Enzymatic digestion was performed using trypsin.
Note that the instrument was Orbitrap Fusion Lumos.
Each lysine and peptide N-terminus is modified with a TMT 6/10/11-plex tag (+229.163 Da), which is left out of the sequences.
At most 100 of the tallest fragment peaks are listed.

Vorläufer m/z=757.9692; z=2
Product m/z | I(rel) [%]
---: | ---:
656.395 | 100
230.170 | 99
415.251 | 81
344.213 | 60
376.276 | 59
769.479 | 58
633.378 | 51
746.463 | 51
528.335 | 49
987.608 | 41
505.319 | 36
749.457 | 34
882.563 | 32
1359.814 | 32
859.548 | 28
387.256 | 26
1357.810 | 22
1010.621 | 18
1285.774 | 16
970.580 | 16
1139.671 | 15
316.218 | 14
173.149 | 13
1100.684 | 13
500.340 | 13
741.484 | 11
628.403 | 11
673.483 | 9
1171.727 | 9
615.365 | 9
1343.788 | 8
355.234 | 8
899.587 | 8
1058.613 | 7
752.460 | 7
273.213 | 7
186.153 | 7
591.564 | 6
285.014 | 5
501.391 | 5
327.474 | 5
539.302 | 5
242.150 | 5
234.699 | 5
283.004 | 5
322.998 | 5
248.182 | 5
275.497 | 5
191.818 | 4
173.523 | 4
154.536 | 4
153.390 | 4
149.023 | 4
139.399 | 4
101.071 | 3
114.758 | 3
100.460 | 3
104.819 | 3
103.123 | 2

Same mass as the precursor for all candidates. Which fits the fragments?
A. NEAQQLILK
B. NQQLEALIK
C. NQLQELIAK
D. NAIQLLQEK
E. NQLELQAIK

D: NAIQLLQEK. Match counts for b and y ions: 4 for A, 5 for B, 5 for C, 16 for D and 4 for E.

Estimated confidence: 99%
Peak identities:
- y1, 376.276
- y2, 505.319
- y3, 633.378
- y4, 746.463
- y5, 859.548
- y6, 987.608
- y7, 1100.684
- y8, 1171.727
- b1, 344.213
- b2, 415.251
- b3, 528.335
- b4, 656.395
- b5, 769.479
- b6, 882.563
- b7, 1010.621
- b8, 1139.671
- y3-H2O, 615.365
- y6-NH3, 970.580
- a1, 316.218
- a2, 387.256
- a3, 500.340
- a4, 628.403
- a5, 741.484
- p-NH3^2, 749.457
- int(IQ), 242.150
- int(IQL), 355.234
- imm Q, 101.071
- cleaved tag, 230.170